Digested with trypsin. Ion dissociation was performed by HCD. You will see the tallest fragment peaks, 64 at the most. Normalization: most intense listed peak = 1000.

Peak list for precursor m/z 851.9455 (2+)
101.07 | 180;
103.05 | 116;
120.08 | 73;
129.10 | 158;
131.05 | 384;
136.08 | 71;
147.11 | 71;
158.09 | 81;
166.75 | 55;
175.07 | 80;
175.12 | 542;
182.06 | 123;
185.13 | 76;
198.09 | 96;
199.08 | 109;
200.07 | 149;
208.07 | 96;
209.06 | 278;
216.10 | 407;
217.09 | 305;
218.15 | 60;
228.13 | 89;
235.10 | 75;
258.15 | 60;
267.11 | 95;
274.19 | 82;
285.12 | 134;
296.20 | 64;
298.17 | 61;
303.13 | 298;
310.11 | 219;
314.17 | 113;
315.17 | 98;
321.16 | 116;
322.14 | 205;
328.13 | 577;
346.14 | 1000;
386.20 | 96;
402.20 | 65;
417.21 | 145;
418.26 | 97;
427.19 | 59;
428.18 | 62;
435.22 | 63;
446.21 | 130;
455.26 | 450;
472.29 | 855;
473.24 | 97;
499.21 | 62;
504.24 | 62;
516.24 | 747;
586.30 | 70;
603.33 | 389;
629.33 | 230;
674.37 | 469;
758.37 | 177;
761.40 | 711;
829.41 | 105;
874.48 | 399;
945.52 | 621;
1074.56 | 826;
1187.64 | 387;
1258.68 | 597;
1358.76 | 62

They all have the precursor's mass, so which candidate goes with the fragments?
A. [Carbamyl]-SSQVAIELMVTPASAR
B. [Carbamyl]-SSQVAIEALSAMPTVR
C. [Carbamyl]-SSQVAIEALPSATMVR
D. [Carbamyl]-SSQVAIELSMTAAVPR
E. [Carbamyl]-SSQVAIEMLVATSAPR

B = [Carbamyl]-SSQVAIEALSAMPTVR.

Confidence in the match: 99%
Peaks accounted for: imm Q at 101.07, a1 at 103.05, b1 at 131.05, y1-NH3 at 158.09, y1 at 175.12, internal AI at 185.13, internal SQ-H2O at 198.09, b2-H2O at 200.07, internal SQ at 216.10, internal QV at 228.13, y2 at 274.19, internal PTV at 298.17, internal AIE at 314.17, internal SQV at 315.17, b3-H2O at 328.13, b3 at 346.14, internal SQVA at 386.20, b4-H2O at 427.19, b4-NH3 at 428.18, y4-NH3 at 455.26, y4 at 472.29, b5-NH3 at 499.21, b5 at 516.24, y5-NH3 at 586.30, y5 at 603.33, b6 at 629.33, y6 at 674.37, b7 at 758.37, y7 at 761.40, b8 at 829.41, y8 at 874.48, y9 at 945.52, y10 at 1074.56, y11 at 1187.64, y12 at 1258.68